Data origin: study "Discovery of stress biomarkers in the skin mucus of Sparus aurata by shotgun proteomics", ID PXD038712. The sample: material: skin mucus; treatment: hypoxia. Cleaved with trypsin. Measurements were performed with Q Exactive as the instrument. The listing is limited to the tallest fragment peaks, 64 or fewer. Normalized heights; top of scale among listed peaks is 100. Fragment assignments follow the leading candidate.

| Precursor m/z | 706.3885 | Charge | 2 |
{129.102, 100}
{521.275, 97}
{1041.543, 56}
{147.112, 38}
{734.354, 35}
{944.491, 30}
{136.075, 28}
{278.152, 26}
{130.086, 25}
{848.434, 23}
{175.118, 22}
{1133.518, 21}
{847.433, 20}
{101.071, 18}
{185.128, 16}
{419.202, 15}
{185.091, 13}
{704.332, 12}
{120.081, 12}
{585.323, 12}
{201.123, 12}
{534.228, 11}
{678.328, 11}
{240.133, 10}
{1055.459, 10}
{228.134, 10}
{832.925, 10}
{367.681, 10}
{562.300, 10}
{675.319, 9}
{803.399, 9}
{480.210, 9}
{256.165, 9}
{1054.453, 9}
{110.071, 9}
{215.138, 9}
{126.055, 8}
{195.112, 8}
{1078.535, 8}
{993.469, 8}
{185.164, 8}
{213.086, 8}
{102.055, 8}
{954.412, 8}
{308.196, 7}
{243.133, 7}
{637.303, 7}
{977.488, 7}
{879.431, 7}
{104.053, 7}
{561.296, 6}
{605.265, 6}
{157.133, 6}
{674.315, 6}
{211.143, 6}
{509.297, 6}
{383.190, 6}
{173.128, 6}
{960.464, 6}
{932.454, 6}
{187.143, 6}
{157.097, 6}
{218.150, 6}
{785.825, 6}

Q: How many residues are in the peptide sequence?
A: It has 13 residues.

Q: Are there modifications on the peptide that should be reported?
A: None.

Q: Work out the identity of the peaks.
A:
175.118: y1 +R
637.303: y6
734.354: y7 +P
367.681: y7^2+
847.433: y8 +L
944.491: y9 +P
1041.543: y10 +P
521.275: y10^2+
585.323: y11^2+ +K
243.133: b2 +LE
215.138: a2
308.196: internal PPL
101.071: imm(Q)
102.055: imm(E)
136.075: imm(Y)

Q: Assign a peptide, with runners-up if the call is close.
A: LEKPPLPGYGQGR (confident)

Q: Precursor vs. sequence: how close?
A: The calculated m/z is 706.3883, so the error is +0.4 ppm.

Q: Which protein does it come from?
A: NIF3-like protein 1 (nif3l1, A0A671YGQ0), residues 288 to 300.

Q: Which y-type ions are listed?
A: y1, y6, y7, y8, y9, y10 and y11.